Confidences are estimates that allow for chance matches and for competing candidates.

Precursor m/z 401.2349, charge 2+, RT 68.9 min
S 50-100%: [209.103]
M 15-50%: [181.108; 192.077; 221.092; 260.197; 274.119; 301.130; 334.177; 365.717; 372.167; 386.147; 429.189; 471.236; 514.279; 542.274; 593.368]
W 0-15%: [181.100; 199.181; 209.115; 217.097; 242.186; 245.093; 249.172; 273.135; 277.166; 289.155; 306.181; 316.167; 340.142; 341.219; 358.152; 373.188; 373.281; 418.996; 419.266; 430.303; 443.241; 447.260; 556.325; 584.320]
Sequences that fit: {"AHYGLLK": 0.99}
Calculated monoisotopic mass: 800.4545 Da | Matched intensity: 72% | Protein: Enoyl-[acyl-carrier-protein] reductase [NADH] (fabI, Q8KFH6) | Protein positions: 5-11 | Taxon: Chlorobaculum tepidum
Annotation:
209.103  b2+
334.177  internal YGL
593.368  y5+
181.108  a2+
260.197  y2+
429.189  b4+
365.717  y6++
542.274  b5+
221.092  internal YG
471.236  internal HYGL
372.167  b3+
514.279  a5+
301.130  internal HY
430.303  y4+
358.152  internal HYG
273.135  internal HY-CO
373.281  y3+
242.186  y2-H2O+
447.260  internal YGLL

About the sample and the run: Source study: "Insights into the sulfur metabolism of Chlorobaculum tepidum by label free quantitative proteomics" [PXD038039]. Taxon: Chlorobaculum tepidum TLS. Conditions of this sample: material: whole cell lysate; time: 40 hours post incubation. The proteins underwent trypsin digestion. Fragmentation technique: HCD.